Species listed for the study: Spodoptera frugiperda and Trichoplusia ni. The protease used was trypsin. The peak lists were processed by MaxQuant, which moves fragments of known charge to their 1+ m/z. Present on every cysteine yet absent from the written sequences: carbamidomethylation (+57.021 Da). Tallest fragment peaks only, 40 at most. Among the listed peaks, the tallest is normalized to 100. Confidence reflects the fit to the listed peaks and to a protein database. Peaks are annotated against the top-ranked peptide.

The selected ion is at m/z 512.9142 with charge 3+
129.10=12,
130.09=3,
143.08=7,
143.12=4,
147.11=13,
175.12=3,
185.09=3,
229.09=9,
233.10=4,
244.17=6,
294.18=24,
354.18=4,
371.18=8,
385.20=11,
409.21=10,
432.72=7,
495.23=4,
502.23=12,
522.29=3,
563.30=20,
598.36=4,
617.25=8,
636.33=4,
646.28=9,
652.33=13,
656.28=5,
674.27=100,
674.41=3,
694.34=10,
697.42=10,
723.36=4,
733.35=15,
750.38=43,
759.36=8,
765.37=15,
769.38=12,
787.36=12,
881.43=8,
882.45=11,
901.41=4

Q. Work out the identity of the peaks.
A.
129.10  y1-H2O
130.09  y1-NH3
147.11  y1
229.09  int(NN)
294.18  y2
409.21  y3
502.23  b4
522.29  y4
617.25  b5
636.33  y5
646.28  a6
674.27  b6
733.35  y6-NH3
750.38  y6
759.36  a7
787.36  b7
901.41  b8

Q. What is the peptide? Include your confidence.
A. SREEN[+0.9840]GINNIDFK
How sure: very strong

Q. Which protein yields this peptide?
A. Meiosis-specific coiled-coil domain-containing protein MEIOC-like isoform X1 (LOC113499161, A0A7E5W4Z3, Trichoplusia ni), residues 250 to 262.

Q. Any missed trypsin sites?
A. Count: 1. Location: after R2.